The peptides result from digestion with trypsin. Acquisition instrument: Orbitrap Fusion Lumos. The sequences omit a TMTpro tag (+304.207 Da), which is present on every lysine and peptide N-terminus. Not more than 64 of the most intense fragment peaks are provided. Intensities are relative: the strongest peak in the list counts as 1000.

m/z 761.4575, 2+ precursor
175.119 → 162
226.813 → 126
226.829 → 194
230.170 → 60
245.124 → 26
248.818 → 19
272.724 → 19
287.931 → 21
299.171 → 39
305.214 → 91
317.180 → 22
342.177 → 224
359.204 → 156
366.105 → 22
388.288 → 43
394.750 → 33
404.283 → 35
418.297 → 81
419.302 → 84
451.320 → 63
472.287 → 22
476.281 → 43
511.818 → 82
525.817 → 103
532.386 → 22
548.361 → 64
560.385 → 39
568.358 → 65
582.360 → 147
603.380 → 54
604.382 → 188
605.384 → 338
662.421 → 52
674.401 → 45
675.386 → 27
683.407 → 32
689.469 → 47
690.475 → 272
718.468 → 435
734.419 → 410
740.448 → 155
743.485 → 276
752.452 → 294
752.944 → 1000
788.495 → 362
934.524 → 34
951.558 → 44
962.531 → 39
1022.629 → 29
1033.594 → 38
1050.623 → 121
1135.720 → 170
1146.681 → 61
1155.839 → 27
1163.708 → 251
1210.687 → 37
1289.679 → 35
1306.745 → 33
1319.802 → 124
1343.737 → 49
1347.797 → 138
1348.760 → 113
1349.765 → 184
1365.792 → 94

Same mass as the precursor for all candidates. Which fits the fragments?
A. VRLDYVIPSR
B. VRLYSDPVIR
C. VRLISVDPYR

A
Totals of matched b and y ions: 16 for A, 6 for B and 6 for C.

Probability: 99%
Fragment ions:
- y1, 175.119
- y2-17, 245.124
- cleaved tag, 305.214
- y3-17, 342.177
- y3, 359.204
- b1, 404.283
- y4, 472.287
- b5^2+, 476.281
- b6^2+, 525.817
- a2, 532.386
- b2, 560.385
- b7^2+, 582.360
- b9^2+, 674.401
- y6, 734.419
- precursor-18^2+, 752.452
- precursor-17^2+, 752.944
- b4, 788.495
- b5-17, 934.524
- b5, 951.558
- y8, 962.531
- a6, 1022.629
- b6-17, 1033.594
- b6, 1050.623
- a7, 1135.720
- b7-17, 1146.681
- b7, 1163.708
- a9, 1319.802
- b9, 1347.797